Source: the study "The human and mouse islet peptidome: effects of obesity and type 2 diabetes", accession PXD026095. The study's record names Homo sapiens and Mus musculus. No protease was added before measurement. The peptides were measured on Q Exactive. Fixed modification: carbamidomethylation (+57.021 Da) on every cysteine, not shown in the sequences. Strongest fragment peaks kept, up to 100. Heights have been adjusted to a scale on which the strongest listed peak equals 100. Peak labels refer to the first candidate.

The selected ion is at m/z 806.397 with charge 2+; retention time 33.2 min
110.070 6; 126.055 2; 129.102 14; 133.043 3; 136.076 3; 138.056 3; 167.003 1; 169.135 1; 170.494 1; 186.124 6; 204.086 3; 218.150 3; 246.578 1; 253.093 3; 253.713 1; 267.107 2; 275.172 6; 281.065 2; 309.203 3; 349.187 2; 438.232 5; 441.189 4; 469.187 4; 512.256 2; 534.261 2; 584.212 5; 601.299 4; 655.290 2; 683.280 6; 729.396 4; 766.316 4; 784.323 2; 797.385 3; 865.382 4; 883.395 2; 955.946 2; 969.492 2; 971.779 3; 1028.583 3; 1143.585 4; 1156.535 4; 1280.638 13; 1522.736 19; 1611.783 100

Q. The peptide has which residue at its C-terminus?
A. Residue: alanine (A).

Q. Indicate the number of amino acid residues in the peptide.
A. Peptide length = 14 residues.

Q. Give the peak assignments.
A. 1611.78 precursor; 1522.74 b13; 275.17 y3; 683.28 b6; 110.07 imm. H; 438.23 y4; 584.21 b5; 766.32 b7-H2O; 1143.59 y10; 865.38 b8-H2O; 729.40 y6; 441.19 a4; 1156.54 b10-H2O; 469.19 b4; 601.30 y5; 218.15 y2; 797.39 precursor-H2O²⁺; 136.08 imm. Y; 1028.58 y9; 883.40 b8; 349.19 internal YGK; 784.32 b7; 655.29 a6

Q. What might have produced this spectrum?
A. MAEHDVTVKYYGKA
Chance of being right: 99%
Not ruled out: none close